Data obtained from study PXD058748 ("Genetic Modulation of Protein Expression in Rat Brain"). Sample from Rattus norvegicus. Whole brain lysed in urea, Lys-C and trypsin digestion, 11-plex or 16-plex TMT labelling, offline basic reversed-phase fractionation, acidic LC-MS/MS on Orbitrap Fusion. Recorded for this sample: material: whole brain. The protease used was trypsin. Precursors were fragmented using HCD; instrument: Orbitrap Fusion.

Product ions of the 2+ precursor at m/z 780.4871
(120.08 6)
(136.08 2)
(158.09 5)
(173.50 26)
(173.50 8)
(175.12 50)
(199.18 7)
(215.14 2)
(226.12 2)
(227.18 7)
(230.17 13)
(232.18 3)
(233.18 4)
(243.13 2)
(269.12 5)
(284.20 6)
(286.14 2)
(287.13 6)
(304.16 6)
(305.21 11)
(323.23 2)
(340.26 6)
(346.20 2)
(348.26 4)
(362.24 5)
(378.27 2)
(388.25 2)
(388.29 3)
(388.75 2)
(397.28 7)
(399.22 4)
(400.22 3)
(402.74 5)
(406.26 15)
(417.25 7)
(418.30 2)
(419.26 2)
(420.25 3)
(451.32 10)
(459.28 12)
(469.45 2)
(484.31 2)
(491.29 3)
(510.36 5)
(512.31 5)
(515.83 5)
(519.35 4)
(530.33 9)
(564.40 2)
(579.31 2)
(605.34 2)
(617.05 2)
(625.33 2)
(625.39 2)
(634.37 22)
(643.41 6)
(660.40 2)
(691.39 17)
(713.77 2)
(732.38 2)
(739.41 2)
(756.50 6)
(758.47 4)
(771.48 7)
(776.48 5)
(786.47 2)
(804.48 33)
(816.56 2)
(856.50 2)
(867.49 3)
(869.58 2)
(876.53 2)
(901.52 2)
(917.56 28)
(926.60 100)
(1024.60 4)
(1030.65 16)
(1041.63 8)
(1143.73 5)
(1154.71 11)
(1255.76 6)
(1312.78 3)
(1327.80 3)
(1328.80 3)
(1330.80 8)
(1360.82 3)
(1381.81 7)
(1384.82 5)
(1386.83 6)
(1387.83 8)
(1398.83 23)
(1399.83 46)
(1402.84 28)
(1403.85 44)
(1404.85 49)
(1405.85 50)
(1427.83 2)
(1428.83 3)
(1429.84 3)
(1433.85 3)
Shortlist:
  (+304.21)-TIDGILLLIER: very high
Modifications: a TMTpro tag on the N-terminus
Molecular formula: C65[13C]7H127N15[15N]2O20
Calculated mass: 1558.9619 Da
Matched intensity: 47%
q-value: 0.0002
From protein: Cullin-4B (Cul4b, A6JMK5)
Measured neutral mass: 1558.960 Da
Residues the ladder does not order: none
Matched peaks: y1 at 175.12, y2 at 304.16, y3 at 417.25, y4 at 530.33, y5 at 643.41, y6 at 756.50, y7 at 869.58, y8 at 926.60, y9 at 1041.63, y10 at 1154.71, b1 at 406.26, b2 at 519.35, b3 at 634.37, b4 at 691.39, b5 at 804.48, b6 at 917.56, b7 at 1030.65, b8 at 1143.73, y1-NH3 at 158.09, y2-NH3 at 287.13, y3-NH3 at 400.22, y9-NH3 at 1024.60, b5-H2O at 786.47, a1 at 378.27, a5 at 776.48, prec-H2O²⁺ at 771.48, internal IL-CO at 199.18, internal IE-CO at 215.14, internal IL at 227.18, internal IE at 243.13, internal GIL at 284.20, internal IDG at 286.14, internal ILL at 340.26, internal GILL at 397.28, internal IDGI at 399.22, intact tag at 305.21